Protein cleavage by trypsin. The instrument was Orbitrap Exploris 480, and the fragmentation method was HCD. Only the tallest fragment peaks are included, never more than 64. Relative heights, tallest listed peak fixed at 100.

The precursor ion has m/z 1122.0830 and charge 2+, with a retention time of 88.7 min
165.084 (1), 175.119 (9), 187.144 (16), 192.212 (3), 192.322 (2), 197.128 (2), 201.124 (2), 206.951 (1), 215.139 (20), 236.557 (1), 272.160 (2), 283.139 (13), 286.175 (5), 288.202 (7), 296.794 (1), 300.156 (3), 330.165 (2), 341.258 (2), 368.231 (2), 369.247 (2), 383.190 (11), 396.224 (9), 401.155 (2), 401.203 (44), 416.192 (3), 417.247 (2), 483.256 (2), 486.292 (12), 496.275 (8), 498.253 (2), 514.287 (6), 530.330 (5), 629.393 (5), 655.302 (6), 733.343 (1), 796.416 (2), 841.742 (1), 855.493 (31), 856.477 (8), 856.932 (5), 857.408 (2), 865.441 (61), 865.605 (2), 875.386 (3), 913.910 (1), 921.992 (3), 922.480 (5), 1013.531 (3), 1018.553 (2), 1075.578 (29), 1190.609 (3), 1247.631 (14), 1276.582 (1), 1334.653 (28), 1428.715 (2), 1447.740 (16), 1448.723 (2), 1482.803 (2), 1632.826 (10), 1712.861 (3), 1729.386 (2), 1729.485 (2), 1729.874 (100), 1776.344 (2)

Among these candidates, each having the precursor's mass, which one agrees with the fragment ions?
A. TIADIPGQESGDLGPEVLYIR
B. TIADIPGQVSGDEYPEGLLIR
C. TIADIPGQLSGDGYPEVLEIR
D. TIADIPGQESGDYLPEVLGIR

C fits best.

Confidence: secure, 99%
Explained peaks: 175.119 is y1 | 187.144 is a2 | 197.128 is b2-H2O | 201.124 is LS internal | 215.139 is b2 | 283.139 is PGQ internal | 286.175 is b3 | 288.202 is y2 | 300.156 is IAD internal | 383.190 is b4-H2O | 396.224 is IPGQ internal | 401.203 is b4 | 417.247 is y3 | 483.256 is PGQLS internal | 486.292 is a5 | 496.275 is b5-H2O | 514.287 is b5 | 530.330 is y4 | 629.393 is y5 | 796.416 is b8 | 855.493 is y7 | 856.932 is y16-NH3²⁺ | 865.441 is y16²⁺ | 921.992 is y17²⁺ | 1018.553 is y8 | 1075.578 is y9 | 1190.609 is y10 | 1247.631 is y11 | 1334.653 is y12 | 1447.740 is y13 | 1632.826 is y15 | 1712.861 is y16-NH3 | 1729.874 is y16